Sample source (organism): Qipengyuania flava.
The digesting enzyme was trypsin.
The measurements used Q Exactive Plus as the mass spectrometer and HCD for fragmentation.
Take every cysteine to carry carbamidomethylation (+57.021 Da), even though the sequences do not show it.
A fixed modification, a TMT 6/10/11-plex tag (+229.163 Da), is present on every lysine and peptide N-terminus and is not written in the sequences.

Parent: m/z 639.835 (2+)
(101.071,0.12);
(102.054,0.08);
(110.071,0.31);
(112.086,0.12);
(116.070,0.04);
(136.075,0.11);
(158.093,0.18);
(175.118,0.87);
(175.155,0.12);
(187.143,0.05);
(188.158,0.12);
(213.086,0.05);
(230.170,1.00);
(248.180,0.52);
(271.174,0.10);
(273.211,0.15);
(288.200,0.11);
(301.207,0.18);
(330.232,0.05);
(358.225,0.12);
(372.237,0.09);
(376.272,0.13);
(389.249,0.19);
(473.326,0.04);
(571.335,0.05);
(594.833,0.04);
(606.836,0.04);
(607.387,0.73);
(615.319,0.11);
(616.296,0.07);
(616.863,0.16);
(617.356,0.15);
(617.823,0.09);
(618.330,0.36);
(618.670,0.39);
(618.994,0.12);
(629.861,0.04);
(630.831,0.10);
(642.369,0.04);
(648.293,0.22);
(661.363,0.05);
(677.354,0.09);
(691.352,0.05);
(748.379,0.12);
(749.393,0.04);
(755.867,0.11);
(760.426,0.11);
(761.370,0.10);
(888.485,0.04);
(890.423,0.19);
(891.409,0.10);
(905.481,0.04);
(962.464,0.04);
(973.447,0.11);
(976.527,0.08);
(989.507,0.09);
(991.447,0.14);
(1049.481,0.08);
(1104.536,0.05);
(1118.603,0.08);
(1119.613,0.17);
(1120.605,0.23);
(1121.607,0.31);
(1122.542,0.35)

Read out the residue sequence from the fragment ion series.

The neutral mass of the precursor (m/z 639.835, 2+) is 1277.655 Da.

y series read C-terminus first; origin at water plus a proton (19.018):
y1 175.118: +156.100 = R
y2 288.200: +113.082 = L/I
y3 389.249: +101.049 = T
y(n) 962.464: +573.215 = residues left unassigned
Intact peptide (MH+) less the final y ion: 316.20 = S with the terminal +229.16

b series read N-terminus first; origin at a proton (1.007):
b(n) 648.293: +647.286 = residues left unassigned
b(n) 761.370: +113.077 = L/I
b(n) 890.423: +129.053 = E
b(n) 1104.536: +214.113 = perhaps D + V, or L/I + T (order unknown)
Step from the final b ion to the whole peptide (MH+ - H2O): 156.12 = R

Across the two ladders, b 648.293 to the complement of y 962.464: 331.09 = residues left unassigned

Reading, N- to C-terminus: S[gap 331.09]LETLR (unresolved stretches are given as masses). Leu and Ile weigh the same, so both are written L.

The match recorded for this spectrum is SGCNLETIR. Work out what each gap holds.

The gap of 331.09 is GC(+57.02)N, calculated 331.095.
Calculated mass 1277.660 Da; observed 1277.655 Da.

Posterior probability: 99%
Peaks accounted for: 102.054 imm(E) | 112.086 imm(R-17) | 158.093 y1-17 | 175.118 y1 | 230.170 cleaved tag | 271.174 y2-17 | 288.200 y2 | 389.249 y3 | 630.831 prec-18^2 | 648.293 b4 | 761.370 b5 | 890.423 b6 | 962.464 y8 | 973.447 b7-18 | 991.447 b7 | 1104.536 b8